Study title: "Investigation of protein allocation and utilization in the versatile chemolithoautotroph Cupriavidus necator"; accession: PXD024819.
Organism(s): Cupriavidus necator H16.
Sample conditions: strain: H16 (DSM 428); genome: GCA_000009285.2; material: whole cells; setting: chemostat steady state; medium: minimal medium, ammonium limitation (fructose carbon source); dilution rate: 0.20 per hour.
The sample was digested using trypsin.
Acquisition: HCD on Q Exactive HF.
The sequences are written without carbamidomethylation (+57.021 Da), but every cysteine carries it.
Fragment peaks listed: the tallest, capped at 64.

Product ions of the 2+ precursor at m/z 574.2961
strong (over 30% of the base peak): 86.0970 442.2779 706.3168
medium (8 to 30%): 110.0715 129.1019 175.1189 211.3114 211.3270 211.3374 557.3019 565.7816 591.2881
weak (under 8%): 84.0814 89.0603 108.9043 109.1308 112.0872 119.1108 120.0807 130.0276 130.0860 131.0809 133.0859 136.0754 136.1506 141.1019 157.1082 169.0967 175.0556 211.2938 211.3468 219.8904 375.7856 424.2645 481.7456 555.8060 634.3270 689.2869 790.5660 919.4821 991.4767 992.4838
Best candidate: RVGYDDPIGR - 90%
Modifications: none
Formula: C49H78N16O16
Precursor error: -0.5 ppm
Bond coverage: 4 of 9
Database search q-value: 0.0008
Observed mass: 1146.578 Da
Interpreted peaks:
  175.1189 y1
  442.2779 y4
  557.3019 y5
  991.4767 y9
  591.2881 b5
  706.3168 b6
  157.1082 y1-H2O
  424.2645 y4-H2O
  689.2869 b6-NH3
  565.7816 p-NH3 2+
  86.0970 Imm-L/I
  112.0872 Imm-R-NH3
  136.0754 Imm-Y
  992.4838 y9 isotope